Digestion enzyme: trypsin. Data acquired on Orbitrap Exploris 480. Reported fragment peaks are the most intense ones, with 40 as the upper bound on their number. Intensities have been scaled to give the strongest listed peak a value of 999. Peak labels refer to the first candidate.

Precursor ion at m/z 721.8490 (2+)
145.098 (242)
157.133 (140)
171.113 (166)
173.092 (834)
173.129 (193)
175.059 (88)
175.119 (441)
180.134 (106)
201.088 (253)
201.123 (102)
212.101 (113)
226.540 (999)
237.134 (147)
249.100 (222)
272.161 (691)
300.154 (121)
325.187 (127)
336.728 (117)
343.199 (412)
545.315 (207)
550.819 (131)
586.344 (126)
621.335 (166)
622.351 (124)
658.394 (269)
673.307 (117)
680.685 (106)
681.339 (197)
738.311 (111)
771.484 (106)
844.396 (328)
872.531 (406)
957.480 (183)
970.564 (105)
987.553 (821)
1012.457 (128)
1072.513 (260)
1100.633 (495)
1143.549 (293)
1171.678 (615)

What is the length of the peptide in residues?
12 residues in total.

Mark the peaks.
175.119 y1 +R
681.339 y5
844.396 y6 +Y
957.480 y7 +L
1072.513 y8 +D
1143.549 y9 +A
201.088 b2 +EA
300.154 b3 +V
173.092 a2
272.161 a3

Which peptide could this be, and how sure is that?
* EAVADLYNQTYR - 0.99

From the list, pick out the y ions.
y1, y5, y6, y7, y8 and y9.

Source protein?
Aminotransferase class I/classII large domain-containing protein (FOMPIDRAFT_1125403, S8FL48, Fomitopsis schrenkii), residues 110 to 121.

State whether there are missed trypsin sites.
No missed cleavages.